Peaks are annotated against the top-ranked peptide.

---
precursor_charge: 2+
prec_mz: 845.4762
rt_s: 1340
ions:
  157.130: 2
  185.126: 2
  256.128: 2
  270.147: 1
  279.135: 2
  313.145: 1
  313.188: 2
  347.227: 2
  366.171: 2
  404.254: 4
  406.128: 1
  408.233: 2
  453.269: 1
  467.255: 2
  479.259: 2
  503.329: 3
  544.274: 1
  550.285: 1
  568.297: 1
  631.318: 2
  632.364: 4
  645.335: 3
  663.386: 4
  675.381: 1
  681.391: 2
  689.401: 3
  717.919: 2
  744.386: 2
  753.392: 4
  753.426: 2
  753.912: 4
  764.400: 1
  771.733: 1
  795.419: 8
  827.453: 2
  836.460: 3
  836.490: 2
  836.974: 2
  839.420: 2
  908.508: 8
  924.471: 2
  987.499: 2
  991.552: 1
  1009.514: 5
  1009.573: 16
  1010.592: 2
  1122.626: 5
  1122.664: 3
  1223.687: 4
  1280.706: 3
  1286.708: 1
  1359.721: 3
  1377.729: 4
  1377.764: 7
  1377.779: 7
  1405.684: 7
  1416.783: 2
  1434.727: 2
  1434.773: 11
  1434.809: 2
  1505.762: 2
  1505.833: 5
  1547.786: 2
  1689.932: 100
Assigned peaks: b2 (185.126), int. PGT (256.128), b4 (313.188), y3 (347.227), y4 (404.254), b6 (467.255), y6 (632.364), b8-H2O (663.386), b8 (681.391), y15^2+ (753.426), y7 (795.419), p-H2O^2+ (836.460), p-NH3^2+ (836.974), y8 (908.508), y9-H2O (991.552), y9 (1009.573), y10 (1122.626), y11 (1223.687), y12 (1280.706), b13 (1286.708), y13 (1377.764), y14-H2O (1416.783), y14 (1434.773), y15 (1505.833), p (1689.932)
Assignment: AIAGPGTITLYEVGTVK
Probability correct: 0.99
Calculated monoisotopic mass: 1688.9349 Da
Error: +1.8 ppm
Matched intensity: 68%
Cleavages seen: 12 of 16
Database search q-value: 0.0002

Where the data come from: Sample conditions: organism: Mycobacterium bovis BCG; medium: Sauton medium; extract: SDS-PAGE gel band, in-gel trypsin digest. Protein digestion was performed with trypsin. The mass spectrometer was TripleTOF 5600.